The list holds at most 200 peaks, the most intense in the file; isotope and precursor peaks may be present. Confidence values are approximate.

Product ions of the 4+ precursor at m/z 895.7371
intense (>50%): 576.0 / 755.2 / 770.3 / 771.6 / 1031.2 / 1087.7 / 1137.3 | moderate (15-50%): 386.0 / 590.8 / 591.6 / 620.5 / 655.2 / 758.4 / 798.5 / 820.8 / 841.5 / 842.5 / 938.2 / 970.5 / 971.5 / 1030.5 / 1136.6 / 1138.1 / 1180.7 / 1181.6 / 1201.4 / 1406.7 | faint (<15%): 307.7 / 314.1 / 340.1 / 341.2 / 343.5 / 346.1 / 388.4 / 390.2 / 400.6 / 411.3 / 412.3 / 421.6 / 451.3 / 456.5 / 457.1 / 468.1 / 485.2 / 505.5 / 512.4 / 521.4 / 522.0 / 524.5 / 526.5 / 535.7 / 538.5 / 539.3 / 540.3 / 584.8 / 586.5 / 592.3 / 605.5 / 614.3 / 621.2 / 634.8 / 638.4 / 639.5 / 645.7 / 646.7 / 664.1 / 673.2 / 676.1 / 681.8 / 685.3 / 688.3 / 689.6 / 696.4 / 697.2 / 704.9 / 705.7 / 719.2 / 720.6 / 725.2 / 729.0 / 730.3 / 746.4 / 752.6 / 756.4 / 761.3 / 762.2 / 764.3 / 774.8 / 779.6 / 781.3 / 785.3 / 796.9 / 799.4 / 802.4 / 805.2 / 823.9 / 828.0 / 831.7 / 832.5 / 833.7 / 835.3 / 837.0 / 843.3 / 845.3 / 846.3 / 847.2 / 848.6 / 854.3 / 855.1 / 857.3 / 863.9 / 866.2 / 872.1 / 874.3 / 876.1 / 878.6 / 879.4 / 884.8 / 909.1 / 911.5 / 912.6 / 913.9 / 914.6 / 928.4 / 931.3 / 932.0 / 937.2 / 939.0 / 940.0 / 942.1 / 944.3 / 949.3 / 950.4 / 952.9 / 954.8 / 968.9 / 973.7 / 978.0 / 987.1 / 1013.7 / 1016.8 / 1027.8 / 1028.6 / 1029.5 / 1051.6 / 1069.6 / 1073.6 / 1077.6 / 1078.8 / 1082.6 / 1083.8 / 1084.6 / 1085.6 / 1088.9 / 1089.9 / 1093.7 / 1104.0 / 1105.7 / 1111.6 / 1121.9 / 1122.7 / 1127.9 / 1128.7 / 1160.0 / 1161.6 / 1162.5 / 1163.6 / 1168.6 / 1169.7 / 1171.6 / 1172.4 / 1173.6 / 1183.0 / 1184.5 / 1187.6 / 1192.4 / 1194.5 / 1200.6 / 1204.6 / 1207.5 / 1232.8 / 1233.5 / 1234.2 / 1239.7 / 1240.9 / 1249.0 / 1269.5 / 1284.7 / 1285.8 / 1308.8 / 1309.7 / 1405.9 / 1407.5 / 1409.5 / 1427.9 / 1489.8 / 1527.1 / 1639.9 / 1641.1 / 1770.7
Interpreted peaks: 770.3 [y8]; 841.5 [y9]; 590.8 [y12^2+]; 1180.7 [y12]; 620.5 [b11^2+]; 1136.6 [b20^2+]; 1181.6 [y12 M+1]; 820.8 [b15^2+]; 1030.5 [b18^2+]; 386.0 [y8^2+]; 970.5 [y10]; 798.5 [b6]; 884.8 [b16^2+]; 1027.8 [y19^2+]; 456.5 [b7^2+]; 1239.7 [b11]; 390.2 [y4]; 1168.6 [b10]; 1309.7 [b12-NH3]; 911.5 [b7]; 912.6 [b7 M+1]; 799.4 [b6 M+1]; 1069.6 [b9]; 614.3 [b4]; 1427.9 [b13]
Matches:
* (+229.16)-AANQALLGTVASTVLEQYIVQPLEAPPADSGAR | very strong
Modified residues: a TMT 6/10/11-plex tag on the N-terminus; Intensity explained: 26%; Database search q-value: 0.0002; Organism: Paratrimastix pyriformis; Measured neutral mass: 3578.919 Da; Order not fixed by the main ion series: A1-Q4, A5-L6, G8-T9, S12-T13, Q17-Y18, I19-V20, P22-L23, P26-D29, S30-R33

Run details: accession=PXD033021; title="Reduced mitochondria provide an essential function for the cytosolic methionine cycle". The sample was taken from Paratrimastix pyriformis. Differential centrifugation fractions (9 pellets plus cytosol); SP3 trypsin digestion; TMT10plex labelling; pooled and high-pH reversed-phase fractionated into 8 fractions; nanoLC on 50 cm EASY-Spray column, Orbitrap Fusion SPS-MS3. The enzyme used for digestion was trypsin. The fragmentation method was CID, and the measurements were made on Orbitrap Fusion. MS2 resolution: low (0.5 m/z tolerance).